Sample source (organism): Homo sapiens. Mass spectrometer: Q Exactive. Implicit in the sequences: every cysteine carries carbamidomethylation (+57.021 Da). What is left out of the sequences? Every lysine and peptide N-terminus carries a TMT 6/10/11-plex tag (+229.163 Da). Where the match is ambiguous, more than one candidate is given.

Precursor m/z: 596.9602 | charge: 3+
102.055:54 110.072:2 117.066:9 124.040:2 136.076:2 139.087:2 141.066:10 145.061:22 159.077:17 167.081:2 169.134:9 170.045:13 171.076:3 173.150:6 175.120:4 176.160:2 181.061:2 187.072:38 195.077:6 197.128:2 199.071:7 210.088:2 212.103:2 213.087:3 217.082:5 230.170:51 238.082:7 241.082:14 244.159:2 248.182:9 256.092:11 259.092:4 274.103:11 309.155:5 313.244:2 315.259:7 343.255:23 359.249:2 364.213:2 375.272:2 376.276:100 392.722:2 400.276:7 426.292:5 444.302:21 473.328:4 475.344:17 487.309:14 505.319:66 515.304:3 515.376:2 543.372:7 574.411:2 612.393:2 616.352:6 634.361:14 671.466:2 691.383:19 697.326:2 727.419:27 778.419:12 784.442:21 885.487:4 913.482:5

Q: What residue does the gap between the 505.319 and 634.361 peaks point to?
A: The gap comes to 129.042. The residue that fits is glutamate (E), residue mass 129.043.

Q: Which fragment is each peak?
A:
ion	m/z
y1 +K	376.28
y2 +E	505.32
y3 +E	634.36
y4 +G	691.38
y5 +S	778.42
b1 +L	343.26
b2 +T	444.30
b3 +V	543.37
y1-NH3	359.25
y2-H2O	487.31
y2-H2O(2+)	244.16
y3-H2O	616.35
b2-H2O	426.29
b4-H3PO4	612.39
b5-H3PO4	727.42
b6-H3PO4	784.44
b7-H3PO4	913.48
a1	315.26
a3	515.38
internal-SG-CO	117.07
internal-SG	145.06
internal-GE-CO	159.08
internal-GE	187.07
internal-ES-H2O	199.07
internal-ES	217.08
internal-EE-H2O	241.08
internal-GES-H2O	256.09
internal-EE	259.09
internal-GES	274.10
immonium E	102.06
cleaved tag	230.17

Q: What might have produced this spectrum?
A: LTVS(+79.97)DGESGEEK - 99%